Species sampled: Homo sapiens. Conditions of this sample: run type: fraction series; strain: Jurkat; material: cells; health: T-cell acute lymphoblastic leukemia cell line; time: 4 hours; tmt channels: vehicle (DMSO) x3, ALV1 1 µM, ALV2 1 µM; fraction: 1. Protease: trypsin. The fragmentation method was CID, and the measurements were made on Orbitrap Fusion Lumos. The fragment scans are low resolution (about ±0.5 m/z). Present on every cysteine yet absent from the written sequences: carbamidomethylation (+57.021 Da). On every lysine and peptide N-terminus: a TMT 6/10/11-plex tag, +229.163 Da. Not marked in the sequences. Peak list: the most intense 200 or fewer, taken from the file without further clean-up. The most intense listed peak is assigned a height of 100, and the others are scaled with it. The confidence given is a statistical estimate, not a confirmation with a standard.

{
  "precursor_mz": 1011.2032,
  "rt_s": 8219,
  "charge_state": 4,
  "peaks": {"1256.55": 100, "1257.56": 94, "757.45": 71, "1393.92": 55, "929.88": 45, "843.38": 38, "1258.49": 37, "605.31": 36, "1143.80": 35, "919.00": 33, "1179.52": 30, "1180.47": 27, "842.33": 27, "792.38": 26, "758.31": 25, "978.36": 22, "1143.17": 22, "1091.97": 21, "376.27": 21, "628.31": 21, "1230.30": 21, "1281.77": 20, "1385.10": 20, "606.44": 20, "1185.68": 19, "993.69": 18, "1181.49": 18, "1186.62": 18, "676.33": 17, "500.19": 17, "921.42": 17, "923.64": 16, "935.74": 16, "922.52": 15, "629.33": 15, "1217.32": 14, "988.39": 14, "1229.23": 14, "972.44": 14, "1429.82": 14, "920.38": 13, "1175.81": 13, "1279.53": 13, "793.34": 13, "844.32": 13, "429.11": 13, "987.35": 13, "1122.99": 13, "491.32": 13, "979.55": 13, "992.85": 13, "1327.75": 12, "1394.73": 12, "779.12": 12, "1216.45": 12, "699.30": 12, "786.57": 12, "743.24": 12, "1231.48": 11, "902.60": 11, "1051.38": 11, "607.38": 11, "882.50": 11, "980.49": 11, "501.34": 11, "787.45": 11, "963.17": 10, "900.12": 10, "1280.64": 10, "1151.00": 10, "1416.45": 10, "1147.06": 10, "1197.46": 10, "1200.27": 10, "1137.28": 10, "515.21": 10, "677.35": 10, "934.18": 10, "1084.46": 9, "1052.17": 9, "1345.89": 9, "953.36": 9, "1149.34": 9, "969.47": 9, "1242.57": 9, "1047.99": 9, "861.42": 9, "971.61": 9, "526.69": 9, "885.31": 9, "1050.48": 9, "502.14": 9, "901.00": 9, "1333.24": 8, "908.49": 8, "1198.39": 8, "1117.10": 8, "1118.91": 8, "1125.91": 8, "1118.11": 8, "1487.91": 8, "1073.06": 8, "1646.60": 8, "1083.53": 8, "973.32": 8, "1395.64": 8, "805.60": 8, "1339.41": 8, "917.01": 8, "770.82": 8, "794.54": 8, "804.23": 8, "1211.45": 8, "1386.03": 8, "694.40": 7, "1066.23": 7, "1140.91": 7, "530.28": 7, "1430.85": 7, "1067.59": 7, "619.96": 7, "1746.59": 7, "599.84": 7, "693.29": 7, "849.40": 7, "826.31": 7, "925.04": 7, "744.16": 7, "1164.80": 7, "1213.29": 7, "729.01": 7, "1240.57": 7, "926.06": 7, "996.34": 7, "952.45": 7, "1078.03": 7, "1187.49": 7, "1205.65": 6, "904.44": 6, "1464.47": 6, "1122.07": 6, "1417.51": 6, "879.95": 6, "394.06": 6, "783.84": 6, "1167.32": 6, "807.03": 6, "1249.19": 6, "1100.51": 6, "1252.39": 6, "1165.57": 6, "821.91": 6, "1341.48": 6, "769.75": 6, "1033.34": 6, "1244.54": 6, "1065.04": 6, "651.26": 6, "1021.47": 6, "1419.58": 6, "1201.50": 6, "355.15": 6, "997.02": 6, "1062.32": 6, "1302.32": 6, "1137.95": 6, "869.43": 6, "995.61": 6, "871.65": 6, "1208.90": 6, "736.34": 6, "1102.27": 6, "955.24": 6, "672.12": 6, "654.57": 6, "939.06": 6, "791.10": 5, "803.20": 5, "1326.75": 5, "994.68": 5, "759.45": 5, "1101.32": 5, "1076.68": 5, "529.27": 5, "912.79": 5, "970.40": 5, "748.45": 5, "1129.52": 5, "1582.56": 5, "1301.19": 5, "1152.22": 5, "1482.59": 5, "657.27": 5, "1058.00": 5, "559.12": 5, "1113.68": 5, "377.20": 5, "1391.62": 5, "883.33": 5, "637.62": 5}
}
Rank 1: EGVIEPDTDAPQEM[Oxidation]GDENAEITEEM[Oxidation]MDQANDK (0.75) or EGVIEPDTDAPQEM[Oxidation]GDENAEITEEMM[Oxidation]DQANDK (0.10) or EGVIEPDTDAPQEMGDENAEITEEM[Oxidation]M[Oxidation]DQANDK (0.10)
Too few site-determining ions to place the modification firmly.
Protein: Hsc70-interacting protein (ST13, P50502); Residues: 86-117; Precursor neutral mass: 4040.784 Da
Ion assignments, assuming the first:
m/z 376.27: y1
m/z 377.20: y1 13C
m/z 491.32: y2
m/z 515.21: b3
m/z 605.31: y3
m/z 628.31: b4
m/z 676.33: y4
m/z 677.35: y4 13C
m/z 757.45: b5
m/z 758.31: b5 13C
m/z 969.47: b7
m/z 970.40: b7 13C
m/z 1050.48: y7
m/z 1143.17: y18++
m/z 1179.52: y8-H2O
m/z 1197.46: y8
m/z 1198.39: y8 13C
m/z 1216.45: y19++
m/z 1256.55: b10
m/z 1257.56: b10 13C
m/z 1393.92: y22++